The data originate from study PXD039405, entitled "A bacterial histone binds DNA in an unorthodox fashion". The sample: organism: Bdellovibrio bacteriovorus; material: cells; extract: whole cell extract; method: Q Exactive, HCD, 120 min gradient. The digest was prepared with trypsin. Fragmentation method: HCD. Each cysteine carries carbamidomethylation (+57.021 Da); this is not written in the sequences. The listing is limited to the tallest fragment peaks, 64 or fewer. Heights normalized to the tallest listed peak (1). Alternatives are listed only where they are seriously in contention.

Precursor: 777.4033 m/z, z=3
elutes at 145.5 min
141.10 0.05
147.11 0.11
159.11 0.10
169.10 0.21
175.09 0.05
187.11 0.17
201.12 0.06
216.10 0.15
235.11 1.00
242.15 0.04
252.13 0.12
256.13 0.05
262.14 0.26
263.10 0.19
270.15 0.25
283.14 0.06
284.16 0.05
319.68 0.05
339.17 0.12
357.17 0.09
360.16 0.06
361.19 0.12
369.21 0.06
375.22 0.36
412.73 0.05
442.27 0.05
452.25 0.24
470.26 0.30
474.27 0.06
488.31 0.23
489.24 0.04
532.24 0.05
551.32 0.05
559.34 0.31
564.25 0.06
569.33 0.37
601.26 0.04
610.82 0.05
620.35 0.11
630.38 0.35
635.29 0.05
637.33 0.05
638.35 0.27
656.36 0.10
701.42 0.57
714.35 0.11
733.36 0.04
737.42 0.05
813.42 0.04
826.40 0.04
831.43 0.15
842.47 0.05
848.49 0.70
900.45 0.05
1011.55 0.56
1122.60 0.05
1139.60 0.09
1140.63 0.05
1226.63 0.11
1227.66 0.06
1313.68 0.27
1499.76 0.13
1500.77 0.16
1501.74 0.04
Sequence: DFPATSLVSVSSQYFAAAILDK (confidence 0.99)
Formula: C107H164N24O34; Calculated mass: 2329.1842 Da; Precursor error: +1.7 ppm; Backbone bonds with an ion: 16 of 21; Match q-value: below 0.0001; Protein: Membrane protein insertase YidC (yidC, Q6MGL3); Location: 245-266; Species: Bdellovibrio bacteriovorus; Observed mass: 2329.188 Da; Residues whose order the peaks leave open: D1-F2, A4-T5, S6-V8, S9-V10
Peak annotations: internal PA-CO (141.10); y1 (147.11); internal VS-CO (159.11); internal PA (169.10); internal VS (187.11); internal SL (201.12); internal SQ (216.10); a2 (235.11); internal PAT-H2O (252.13); y2 (262.14); b2 (263.10); internal PAT (270.15); internal PATS (357.17); b3 (360.16); internal FAAA (361.19); y3 (375.22); internal PATSL (470.26); y4 (488.31); b5 (532.24); y5 (559.34); internal PATSLV (569.33); b6-H2O (601.26); y6 (630.38); y7 (701.42); b7-H2O (714.35); b8-H2O (813.42); b8 (831.43); y8 (848.49); b9-H2O (900.45); y9 (1011.55); y10-NH3 (1122.60); y10 (1139.60); y11 (1226.63); y12 (1313.68); y14 (1499.76); y14 isotope (1500.77)